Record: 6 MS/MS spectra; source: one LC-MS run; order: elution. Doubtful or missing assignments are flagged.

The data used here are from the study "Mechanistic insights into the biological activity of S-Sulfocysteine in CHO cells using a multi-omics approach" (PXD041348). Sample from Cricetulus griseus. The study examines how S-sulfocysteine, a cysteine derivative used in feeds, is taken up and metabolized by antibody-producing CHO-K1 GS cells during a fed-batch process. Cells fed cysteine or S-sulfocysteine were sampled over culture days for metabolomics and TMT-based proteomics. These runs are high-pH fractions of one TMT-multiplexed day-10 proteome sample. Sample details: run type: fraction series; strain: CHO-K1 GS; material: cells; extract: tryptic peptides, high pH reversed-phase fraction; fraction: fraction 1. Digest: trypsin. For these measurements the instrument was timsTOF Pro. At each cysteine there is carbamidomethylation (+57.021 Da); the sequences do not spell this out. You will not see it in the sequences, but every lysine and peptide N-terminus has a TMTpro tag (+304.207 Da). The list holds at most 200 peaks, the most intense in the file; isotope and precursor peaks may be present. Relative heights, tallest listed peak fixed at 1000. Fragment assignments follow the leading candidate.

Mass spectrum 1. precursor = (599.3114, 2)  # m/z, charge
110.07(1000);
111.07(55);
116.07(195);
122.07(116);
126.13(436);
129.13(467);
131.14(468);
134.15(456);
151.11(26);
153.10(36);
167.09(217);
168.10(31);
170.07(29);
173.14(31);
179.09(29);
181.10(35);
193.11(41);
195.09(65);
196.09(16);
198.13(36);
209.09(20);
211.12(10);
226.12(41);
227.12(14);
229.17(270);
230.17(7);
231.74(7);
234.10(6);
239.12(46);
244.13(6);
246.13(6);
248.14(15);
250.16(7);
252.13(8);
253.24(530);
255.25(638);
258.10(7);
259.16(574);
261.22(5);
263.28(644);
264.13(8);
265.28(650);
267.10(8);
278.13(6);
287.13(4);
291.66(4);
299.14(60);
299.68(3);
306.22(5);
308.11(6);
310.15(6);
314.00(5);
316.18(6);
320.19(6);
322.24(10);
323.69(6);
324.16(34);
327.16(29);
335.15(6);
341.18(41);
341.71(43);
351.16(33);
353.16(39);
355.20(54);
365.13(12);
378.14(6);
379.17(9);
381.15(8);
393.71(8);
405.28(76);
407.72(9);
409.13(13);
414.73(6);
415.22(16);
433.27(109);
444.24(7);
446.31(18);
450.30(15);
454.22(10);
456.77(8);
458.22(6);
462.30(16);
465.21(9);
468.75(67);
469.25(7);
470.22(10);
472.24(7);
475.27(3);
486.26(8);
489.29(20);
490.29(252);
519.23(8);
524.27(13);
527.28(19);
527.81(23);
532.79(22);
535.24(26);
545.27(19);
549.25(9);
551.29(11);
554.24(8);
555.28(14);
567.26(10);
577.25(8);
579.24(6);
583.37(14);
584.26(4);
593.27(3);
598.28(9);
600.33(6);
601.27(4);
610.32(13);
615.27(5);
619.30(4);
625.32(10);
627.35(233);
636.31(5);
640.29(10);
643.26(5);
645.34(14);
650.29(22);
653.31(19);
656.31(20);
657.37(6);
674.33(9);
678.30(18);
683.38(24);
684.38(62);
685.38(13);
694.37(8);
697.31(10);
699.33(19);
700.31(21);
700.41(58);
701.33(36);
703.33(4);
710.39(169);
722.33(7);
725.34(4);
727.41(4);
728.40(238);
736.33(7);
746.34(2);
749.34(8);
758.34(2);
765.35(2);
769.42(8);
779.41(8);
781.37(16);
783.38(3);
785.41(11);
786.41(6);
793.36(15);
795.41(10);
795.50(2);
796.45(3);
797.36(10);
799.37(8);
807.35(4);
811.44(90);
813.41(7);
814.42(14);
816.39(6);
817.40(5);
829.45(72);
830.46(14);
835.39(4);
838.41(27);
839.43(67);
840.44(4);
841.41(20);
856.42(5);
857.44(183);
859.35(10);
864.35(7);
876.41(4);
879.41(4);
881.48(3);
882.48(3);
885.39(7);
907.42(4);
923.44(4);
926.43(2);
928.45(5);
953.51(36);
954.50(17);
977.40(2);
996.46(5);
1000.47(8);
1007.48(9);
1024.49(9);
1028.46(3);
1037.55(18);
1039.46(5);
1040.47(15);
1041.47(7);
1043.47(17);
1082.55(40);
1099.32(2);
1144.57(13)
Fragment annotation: y1 +P = 116.07, y2 +Q = 244.13, y3 +P = 341.18, y4 +E = 470.22, y7 +GHT = 765.35, b1 +Q = 433.27, b2 +G = 490.29, b3 +H = 627.35, b4 +T = 728.40, b5 +E = 857.44, b6 +P = 954.50, b7 +Q = 1082.55, y5-NH3 = 554.24, b4-H2O = 710.39, b5-H2O = 839.43, b6-H2O++ = 468.75, a2 = 462.30, a4 = 700.41, a5 = 829.45, HTEP internal = 465.21, immonium H = 110.07, reporter = 126.13, reporter = 129.13, reporter = 131.14, reporter = 134.15, immonium H M+1 = 111.07, b6-H2O++ M+1 = 469.25, a5 M+1 = 830.46
Best candidate: QGHTEPQP (confidence 0.99)
PTMs: only the fixed ones; Molecular formula: C45[13C]7H81N13[15N]2O17; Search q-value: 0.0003; Taxon: Cricetulus griseus

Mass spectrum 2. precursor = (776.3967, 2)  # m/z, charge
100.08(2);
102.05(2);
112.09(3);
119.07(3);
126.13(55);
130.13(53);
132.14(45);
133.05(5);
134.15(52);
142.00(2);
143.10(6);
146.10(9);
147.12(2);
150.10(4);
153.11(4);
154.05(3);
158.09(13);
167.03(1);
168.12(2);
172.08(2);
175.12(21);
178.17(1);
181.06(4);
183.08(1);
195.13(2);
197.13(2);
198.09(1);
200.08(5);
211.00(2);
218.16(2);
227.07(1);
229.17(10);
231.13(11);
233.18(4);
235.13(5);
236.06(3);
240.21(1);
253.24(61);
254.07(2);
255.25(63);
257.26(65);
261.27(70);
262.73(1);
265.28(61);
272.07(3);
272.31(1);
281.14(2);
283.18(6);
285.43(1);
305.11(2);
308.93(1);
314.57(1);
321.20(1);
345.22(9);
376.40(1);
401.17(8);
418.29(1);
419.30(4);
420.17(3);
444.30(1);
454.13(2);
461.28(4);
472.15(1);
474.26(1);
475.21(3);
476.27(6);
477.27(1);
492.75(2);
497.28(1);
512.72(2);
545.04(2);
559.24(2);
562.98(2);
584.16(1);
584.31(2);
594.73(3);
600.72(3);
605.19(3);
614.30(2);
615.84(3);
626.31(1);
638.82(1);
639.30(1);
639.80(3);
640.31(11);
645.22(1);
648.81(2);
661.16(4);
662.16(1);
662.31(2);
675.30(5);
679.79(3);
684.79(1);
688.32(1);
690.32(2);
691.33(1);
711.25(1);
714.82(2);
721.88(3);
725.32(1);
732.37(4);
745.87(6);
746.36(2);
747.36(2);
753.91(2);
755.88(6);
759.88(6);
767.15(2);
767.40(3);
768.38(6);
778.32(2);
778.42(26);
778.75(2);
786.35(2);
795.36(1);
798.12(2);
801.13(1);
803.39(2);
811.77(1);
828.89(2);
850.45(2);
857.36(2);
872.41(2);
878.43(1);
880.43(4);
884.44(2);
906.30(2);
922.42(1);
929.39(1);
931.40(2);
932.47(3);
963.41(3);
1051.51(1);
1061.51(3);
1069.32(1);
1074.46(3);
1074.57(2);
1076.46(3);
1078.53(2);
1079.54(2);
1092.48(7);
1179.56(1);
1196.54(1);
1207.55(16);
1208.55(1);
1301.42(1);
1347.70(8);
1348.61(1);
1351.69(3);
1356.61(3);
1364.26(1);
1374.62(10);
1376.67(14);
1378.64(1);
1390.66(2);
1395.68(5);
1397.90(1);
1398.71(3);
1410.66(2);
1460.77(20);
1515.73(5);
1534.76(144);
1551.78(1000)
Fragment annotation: y1 +R = 175.12, y3 +AV = 345.22, y4 +E = 474.26, y7 +EAE = 803.39, y8 +C = 963.41, b4 = 878.43, b6 +AE = 1078.53, b7 +E = 1207.55, b8++ +A = 639.80, y1-NH3 = 158.09, y7-NH3 = 786.35, y9-NH3 = 1074.46, b3-NH3 = 732.37, b5-NH3 = 932.47, b6-NH3 = 1061.51, a4 = 850.45, precursor-H2O++ = 767.40, precursor = 1551.78, immonium E = 102.05, immonium R-NH3 = 112.09, reporter = 126.13, reporter = 130.13, reporter = 132.14, reporter = 134.15, b6 M+1 = 1079.54, b7 M+1 = 1208.55
Best candidate: RQCEAEEAVR (confidence 0.60)

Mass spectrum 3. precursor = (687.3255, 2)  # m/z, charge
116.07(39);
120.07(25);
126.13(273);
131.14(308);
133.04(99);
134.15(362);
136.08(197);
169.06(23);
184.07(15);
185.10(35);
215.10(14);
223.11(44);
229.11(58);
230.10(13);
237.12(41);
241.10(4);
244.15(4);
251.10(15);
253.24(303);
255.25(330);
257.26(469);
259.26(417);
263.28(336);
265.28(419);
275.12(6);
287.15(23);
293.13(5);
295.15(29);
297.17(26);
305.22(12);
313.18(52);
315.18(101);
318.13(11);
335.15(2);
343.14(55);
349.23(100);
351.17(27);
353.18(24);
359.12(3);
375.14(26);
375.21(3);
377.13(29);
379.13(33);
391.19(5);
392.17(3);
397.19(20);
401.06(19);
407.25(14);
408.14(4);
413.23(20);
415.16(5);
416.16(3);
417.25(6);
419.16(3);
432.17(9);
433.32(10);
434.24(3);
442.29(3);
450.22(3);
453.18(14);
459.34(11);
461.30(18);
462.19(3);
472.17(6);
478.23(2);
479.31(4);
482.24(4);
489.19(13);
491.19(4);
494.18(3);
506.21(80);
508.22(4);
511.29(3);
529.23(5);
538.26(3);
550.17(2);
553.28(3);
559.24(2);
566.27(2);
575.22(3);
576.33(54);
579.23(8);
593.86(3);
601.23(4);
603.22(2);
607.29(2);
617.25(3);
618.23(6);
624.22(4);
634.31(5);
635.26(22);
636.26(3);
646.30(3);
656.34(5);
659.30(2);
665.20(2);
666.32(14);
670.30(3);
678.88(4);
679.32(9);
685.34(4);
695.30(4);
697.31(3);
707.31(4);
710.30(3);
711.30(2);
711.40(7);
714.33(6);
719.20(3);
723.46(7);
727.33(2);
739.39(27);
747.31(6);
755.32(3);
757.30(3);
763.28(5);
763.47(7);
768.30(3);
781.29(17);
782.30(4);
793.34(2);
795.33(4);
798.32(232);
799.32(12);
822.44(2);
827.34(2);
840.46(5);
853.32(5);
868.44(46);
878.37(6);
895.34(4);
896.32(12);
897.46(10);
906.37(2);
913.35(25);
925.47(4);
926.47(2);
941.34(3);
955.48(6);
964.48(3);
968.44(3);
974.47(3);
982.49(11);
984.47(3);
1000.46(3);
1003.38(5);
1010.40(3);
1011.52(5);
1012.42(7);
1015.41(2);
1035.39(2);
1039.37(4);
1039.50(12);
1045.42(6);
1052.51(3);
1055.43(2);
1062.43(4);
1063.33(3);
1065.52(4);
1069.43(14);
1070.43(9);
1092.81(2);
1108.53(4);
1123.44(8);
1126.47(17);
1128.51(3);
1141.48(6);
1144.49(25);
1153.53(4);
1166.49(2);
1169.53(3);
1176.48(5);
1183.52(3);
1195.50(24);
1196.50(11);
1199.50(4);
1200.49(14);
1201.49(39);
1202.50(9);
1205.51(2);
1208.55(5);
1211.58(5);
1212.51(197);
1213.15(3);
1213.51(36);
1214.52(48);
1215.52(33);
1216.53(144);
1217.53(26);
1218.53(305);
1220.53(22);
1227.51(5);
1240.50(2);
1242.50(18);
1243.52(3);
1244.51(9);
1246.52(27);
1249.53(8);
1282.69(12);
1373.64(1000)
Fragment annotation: y2 +CR = 335.15, y3 +G = 392.17, y5 +GG = 506.21, y6 +E = 635.26, y6++ = 318.13, y7 +Y = 798.32, y8 +D = 913.35, y9 +V = 1012.42, b2 +GV = 461.30, b3 +D = 576.33, b4 +Y = 739.39, b5 +E = 868.44, b6 +G = 925.47, b7 +G = 982.49, b8 +G = 1039.50, y3-NH3 = 375.14, y4-NH3 = 432.17, y5-NH3 = 489.19, y6-H2O = 617.25, y6-NH3 = 618.23, y7-NH3 = 781.29, y8-H2O = 895.34, y8-NH3 = 896.32, b7-H2O = 964.48, a2 = 433.32, a4 = 711.40, a6 = 897.46, precursor = 1373.64, immonium Y = 136.08, reporter = 126.13, reporter = 131.14, reporter = 134.15, y6 M+1 = 636.26, y7 M+1 = 799.32, b6 M+1 = 926.47
Best candidate: GVDYEGGGCR (confidence 0.90)
PTMs: only the fixed ones; Molecular formula: C50[13C]7H89N15[15N]2O20S; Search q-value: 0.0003

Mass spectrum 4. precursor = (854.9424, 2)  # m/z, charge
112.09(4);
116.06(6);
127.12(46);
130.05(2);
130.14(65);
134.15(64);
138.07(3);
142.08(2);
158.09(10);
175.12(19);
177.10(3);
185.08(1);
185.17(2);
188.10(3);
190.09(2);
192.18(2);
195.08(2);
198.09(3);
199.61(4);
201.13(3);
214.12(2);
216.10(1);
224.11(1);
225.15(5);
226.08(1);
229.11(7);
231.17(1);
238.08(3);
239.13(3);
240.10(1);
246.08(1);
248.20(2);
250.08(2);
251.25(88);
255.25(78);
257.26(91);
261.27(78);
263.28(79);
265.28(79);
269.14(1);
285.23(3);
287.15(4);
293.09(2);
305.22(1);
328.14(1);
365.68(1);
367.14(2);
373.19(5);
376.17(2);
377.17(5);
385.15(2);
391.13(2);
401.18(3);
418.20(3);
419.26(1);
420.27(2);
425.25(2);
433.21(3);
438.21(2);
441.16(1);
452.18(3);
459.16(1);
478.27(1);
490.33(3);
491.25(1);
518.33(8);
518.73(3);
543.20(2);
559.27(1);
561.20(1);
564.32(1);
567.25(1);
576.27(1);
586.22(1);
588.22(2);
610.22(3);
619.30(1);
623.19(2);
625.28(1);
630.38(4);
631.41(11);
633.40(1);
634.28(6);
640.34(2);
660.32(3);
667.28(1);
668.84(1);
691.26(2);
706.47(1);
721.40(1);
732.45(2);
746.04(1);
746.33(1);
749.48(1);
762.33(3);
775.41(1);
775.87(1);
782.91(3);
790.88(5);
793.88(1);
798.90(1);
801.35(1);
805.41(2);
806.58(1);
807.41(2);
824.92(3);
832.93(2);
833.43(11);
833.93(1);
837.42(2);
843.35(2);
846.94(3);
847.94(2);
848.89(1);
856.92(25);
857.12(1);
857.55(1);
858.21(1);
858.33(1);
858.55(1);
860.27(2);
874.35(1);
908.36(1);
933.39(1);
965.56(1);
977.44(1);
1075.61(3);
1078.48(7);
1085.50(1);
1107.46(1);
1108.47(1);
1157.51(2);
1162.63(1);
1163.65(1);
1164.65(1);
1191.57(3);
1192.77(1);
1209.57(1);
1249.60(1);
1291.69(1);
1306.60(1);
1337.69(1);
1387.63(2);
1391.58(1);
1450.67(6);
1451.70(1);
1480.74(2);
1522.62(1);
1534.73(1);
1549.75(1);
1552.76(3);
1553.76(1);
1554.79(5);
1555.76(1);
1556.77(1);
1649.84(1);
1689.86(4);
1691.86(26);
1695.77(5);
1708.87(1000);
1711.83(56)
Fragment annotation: y1 +R = 175.12, y3 +NE = 418.20, y5 +SE = 634.28, y6 +Q = 762.33, y8 +NT = 977.44, y9 +T = 1078.48, y10 +L = 1191.57, b1 +N = 419.26, b2 +V = 518.33, b3 +L = 631.41, b4 +T = 732.45, b7 +NTQ = 1075.61, b8 +S = 1162.63, b9 +E = 1291.69, y3-NH3 = 401.18, a2 = 490.33, precursor = 1708.87, immonium R-NH3 = 112.09, reporter = 127.12, reporter = 130.14, reporter = 134.15
Best candidate: NVLTNTQSENER (confidence 0.60)

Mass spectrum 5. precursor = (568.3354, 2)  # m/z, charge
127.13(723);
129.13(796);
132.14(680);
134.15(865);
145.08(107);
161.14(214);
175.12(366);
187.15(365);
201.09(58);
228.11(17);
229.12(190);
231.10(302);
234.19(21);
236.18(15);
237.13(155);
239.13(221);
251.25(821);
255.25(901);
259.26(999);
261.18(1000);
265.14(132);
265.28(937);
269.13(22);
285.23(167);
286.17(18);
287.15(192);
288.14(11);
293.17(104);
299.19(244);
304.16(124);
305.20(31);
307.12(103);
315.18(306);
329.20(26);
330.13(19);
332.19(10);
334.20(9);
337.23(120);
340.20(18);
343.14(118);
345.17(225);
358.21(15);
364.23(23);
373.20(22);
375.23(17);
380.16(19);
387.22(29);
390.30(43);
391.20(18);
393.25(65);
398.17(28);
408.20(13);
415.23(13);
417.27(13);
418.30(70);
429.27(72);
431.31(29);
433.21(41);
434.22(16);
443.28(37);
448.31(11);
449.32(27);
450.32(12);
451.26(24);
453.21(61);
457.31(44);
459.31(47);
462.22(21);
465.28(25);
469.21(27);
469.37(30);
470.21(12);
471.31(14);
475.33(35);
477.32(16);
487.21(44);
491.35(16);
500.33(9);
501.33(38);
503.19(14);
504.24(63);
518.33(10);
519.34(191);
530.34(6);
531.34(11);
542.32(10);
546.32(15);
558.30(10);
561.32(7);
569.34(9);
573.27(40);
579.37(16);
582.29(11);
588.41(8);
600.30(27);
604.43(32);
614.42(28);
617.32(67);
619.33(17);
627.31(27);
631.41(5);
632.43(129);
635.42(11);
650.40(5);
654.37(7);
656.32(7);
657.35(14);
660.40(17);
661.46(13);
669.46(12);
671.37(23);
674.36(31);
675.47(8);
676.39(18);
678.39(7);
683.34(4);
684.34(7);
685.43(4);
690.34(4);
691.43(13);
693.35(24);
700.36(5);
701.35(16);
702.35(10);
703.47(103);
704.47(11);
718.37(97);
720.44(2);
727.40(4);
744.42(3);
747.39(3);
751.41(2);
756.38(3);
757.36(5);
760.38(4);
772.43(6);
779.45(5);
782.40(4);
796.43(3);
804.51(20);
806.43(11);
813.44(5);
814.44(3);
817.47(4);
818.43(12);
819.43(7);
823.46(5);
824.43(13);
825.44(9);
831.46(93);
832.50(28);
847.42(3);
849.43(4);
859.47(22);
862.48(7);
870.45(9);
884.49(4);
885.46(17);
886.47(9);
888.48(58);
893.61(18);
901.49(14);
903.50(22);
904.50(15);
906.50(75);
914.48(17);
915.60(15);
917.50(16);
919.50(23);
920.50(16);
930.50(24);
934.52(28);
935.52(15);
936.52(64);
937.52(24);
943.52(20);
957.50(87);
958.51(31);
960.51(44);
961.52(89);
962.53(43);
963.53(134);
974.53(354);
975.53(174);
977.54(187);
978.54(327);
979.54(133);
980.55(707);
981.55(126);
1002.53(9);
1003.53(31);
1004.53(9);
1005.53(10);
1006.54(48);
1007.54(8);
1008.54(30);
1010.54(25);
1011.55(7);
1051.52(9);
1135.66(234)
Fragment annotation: y1 +R = 175.12, y2 +E = 304.16, y4 +AE = 504.24, y5 +I = 617.32, y6 +T = 718.37, b1 +L = 418.30, b2 +T = 519.34, b3 +I = 632.43, b4 +A = 703.47, b5 +E = 832.50, y4-NH3 = 487.21, y5-NH3 = 600.30, y6-H2O = 700.36, y6-NH3 = 701.35, b2-H2O = 501.33, b3-H2O = 614.42, a2 = 491.35, a3 = 604.43, a4 = 675.47, a5 = 804.51, precursor = 1135.66, reporter = 127.13, reporter = 129.13, reporter = 132.14, reporter = 134.15, y6-NH3 M+1 = 702.35, b4 M+1 = 704.47
Best candidate: LTIAEER (confidence 0.90)
PTMs: only the fixed ones; Molecular formula: C43[13C]7H87N11[15N]2O16; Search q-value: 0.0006

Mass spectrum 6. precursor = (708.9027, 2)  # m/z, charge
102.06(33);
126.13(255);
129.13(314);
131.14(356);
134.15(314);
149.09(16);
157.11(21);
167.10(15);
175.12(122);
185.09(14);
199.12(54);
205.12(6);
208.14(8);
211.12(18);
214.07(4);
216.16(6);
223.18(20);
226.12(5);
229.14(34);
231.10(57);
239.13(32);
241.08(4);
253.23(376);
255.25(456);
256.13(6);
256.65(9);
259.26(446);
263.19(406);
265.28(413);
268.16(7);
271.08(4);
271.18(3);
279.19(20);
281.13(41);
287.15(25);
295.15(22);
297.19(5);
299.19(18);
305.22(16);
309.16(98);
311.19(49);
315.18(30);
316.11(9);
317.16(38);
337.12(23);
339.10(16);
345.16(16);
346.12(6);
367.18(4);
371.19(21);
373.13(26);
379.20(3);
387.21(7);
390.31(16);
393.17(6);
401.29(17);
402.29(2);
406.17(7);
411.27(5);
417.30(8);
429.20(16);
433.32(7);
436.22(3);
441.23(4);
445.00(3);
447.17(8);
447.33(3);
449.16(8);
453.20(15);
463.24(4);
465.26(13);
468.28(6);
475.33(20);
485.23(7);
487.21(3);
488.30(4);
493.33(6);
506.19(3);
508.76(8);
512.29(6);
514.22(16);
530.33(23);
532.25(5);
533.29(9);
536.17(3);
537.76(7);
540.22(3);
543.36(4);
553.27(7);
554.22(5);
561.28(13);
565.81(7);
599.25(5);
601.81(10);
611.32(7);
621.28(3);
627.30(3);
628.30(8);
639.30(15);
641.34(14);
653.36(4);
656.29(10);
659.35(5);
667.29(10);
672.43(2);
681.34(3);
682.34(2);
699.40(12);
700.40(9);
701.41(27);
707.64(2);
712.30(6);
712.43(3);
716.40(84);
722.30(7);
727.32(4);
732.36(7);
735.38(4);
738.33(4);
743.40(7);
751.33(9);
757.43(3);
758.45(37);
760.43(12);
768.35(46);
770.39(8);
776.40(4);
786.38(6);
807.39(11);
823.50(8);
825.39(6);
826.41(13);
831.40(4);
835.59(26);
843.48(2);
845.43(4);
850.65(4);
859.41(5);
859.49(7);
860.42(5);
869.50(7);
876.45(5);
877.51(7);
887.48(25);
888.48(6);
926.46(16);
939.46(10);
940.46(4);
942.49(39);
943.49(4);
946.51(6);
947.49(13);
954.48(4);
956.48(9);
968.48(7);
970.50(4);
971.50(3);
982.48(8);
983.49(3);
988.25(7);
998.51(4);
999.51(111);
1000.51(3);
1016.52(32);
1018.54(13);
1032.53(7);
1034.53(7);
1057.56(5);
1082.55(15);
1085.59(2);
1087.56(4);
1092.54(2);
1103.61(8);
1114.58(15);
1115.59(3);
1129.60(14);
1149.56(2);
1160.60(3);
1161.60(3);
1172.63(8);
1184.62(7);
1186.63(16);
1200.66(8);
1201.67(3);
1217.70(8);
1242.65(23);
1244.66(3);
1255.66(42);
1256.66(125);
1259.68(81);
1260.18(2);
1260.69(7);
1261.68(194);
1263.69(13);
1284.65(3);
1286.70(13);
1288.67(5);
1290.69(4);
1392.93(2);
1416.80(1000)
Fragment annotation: y1 +R = 175.12, y3 +LI = 401.29, y4 +E = 530.33, y6 +GE = 716.40, y7 +E = 845.43, y8 +P = 942.49, y9 +G = 999.51, b2 +LG = 475.33, b4 +PE = 701.41, b5 +G = 758.45, b6 +E = 887.48, b7 +E = 1016.52, b8 +L = 1129.60, y1-H2O = 157.11, y2-NH3 = 271.18, y8-NH3++ = 463.24, y9-NH3 = 982.48, b7-H2O = 998.51, a2 = 447.33, a6 = 859.49, precursor = 1416.80, reporter = 126.13, reporter = 129.13, reporter = 131.14, reporter = 134.15, y3 M+1 = 402.29, b6 M+1 = 888.48, y8 M+1 = 943.49, y9-NH3 M+1 = 983.49, y9 M+1 = 1000.51
Best candidate: LGPEGEELIR (confidence 0.90)
PTMs: only the fixed ones; Molecular formula: C56[13C]7H106N14[15N]2O20; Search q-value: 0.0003
Likely interfering peptide: CSSEPVGAGVAALTSEER, charge 3, m/z 708.69; its peaks: b4 = 768.35, y10 = 1032.53, b8 = 1092.54, b9 = 1149.56, y12 = 1160.60